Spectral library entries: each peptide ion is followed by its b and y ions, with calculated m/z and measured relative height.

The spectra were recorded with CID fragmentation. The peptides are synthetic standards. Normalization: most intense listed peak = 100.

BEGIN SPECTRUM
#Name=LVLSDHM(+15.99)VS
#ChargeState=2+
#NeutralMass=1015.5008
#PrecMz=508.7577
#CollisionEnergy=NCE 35
# mz	relative abundance	label
804.356	100	y7
456.236	48	b8^2
213.160	32	b2
691.272	32	y6
402.681	26	y7^2
326.244	8	b3
911.466	6	b8
604.240	6	y5
812.397	5	b7
406.702	5	b7^2
452.216	5	y8^2
489.213	3	y4
413.276	3	b4
903.424	2	y8
205.118	2	y2
528.303	1	b5
352.154	1	y3
665.362	1	b6
346.139	1	y6^2
245.110	1	y4^2
302.623	1	y5^2
333.184	1	b6^2
END SPECTRUM

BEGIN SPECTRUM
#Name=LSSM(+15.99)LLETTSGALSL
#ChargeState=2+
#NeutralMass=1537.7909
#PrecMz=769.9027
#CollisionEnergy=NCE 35
# mz	relative abundance	label
661.359	100	b6
749.404	89	y8
991.531	59	y10
878.447	57	y9
648.356	54	y7
790.401	46	b7
1207.588	37	b12
547.309	31	y6
891.449	29	b8
548.275	26	b5
992.497	25	b9
1320.672	16	b13
1338.682	15	y13
1136.550	13	b11
288.155	11	b3
1104.615	10	y11
332.218	8	y3
403.255	5	y4
435.191	4	b4
1251.650	3	y12
END SPECTRUM

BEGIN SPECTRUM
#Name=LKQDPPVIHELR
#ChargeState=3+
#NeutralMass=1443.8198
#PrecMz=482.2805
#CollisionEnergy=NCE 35
# mz	relative abundance	label
432.259	100	y7^2
288.203	81	y2
602.328	48	y10^2
554.305	38	y4
242.186	30	b2
667.389	28	y5
863.510	20	y7
370.245	15	b3
766.457	14	y6
538.298	14	y9^2
417.246	13	y3
277.656	13	y4^2
383.732	12	y6^2
579.319	10	b10^2
334.198	7	y5^2
446.269	7	b8^2
960.562	6	y8
778.446	6	b7
389.727	6	b7^2
175.119	5	y1
340.192	5	b6^2
514.798	5	b9^2
243.140	4	b4^2
891.530	3	b8
666.375	2	y11^2
582.325	1	b5
480.785	1	y8^2
291.666	1	b5^2
485.272	1	b4
209.126	1	y3^2
1075.589	1	y9
679.377	1	b6
635.861	1	b11^2
END SPECTRUM

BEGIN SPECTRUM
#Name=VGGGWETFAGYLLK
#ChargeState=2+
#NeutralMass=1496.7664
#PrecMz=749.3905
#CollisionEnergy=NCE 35
# mz	relative abundance	label
1041.562	100	y9
912.519	97	y8
811.471	52	y7
664.403	47	y6
593.366	46	y5
457.219	22	b5
373.281	17	y3
586.262	16	b6
699.856	15	y13^2
1227.641	15	y10
536.344	14	y4
1351.668	12	b13
1125.500	12	b11
905.415	11	b9
1238.584	11	b12
834.378	10	b8
687.310	7	b7
671.346	7	y12^2
1284.662	7	y11
1341.684	5	y12
260.197	5	y2
962.437	4	b10
1398.705	4	y13
614.324	4	y10^2
271.140	2	b4
642.835	2	y11^2
214.119	1	b3
521.284	1	y9^2
406.239	1	y7^2
END SPECTRUM

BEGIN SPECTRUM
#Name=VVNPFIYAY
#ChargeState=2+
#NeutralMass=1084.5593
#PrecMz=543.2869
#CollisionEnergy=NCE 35
# mz	relative abundance	label
670.392	100	b6
416.182	72	y3
904.493	37	b8
182.081	16	y1
529.266	15	y4
833.456	14	b7
773.387	10	y6
557.308	10	b5
253.118	8	y2
313.187	5	b3
887.430	4	y7
199.144	4	b2
410.240	2	b4
676.334	1	y5
END SPECTRUM

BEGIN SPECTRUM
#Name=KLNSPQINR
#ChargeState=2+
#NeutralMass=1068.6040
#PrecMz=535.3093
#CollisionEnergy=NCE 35
# mz	relative abundance	label
828.432	100	y7
941.516	65	y8
627.357	63	y5
714.389	41	y6
242.186	9	b2
443.261	8	b4
781.457	6	b7
895.500	6	b8
289.162	5	y2
402.246	5	y3
356.229	4	b3
175.119	4	y1
471.262	3	y8^2
357.698	3	y6^2
668.373	3	b6
314.182	2	y5^2
530.305	2	y4
414.720	1	y7^2
540.314	1	b5
391.232	1	b7^2
334.690	1	b6^2
265.656	1	y4^2
270.661	1	b5^2
448.253	1	b8^2
END SPECTRUM

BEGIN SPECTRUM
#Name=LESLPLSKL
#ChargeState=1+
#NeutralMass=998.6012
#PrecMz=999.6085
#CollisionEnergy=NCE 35
# mz	relative abundance	label
557.366	100	y5
757.482	29	y7
868.514	19	b8
886.524	10	y8
670.450	8	y6
540.303	7	b5
740.419	7	b7
347.229	6	y3
653.387	6	b6
460.313	2	y4
330.166	1	b3
443.250	1	b4
END SPECTRUM

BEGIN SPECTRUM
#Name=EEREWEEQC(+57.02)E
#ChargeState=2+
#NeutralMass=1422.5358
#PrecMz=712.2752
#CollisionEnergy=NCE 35
# mz	relative abundance	label
638.749	100	b9^2
1116.459	77	b8
859.358	68	b6
694.235	63	y5
308.091	62	y2
988.401	51	b7
730.315	37	b5
565.192	32	y4
436.150	26	y3
544.236	15	b4
880.314	14	y6
558.733	13	b8^2
1009.357	10	y7
415.194	10	b3
583.233	6	y8^2
1165.458	5	y8
647.754	5	y9^2
1276.490	4	b9
259.092	3	b2
494.704	2	b7^2
365.661	1	b5^2
430.183	1	b6^2
1294.500	1	y9
END SPECTRUM

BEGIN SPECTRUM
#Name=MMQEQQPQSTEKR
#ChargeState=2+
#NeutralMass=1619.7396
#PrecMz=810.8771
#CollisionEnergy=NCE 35
# mz	relative abundance	label
845.448	100	y7
973.506	23	y8
776.307	18	b6
1101.565	16	y9
620.336	12	y5
1230.607	11	y10
648.248	10	b5
303.214	10	y2
391.147	8	b3
745.357	7	y12^2
520.189	7	b4
533.304	7	y4
679.837	6	y11^2
748.395	5	y6
1001.418	4	b8
1318.540	4	b11
1358.666	3	y11
1088.450	2	b9
432.257	2	y3
263.088	1	b2
423.227	1	y7^2
873.359	1	b7
1189.498	1	b10
723.821	1	b12^2
1446.635	1	b12
551.286	1	y9^2
615.807	1	y10^2
1489.706	1	y12
487.257	1	y8^2
END SPECTRUM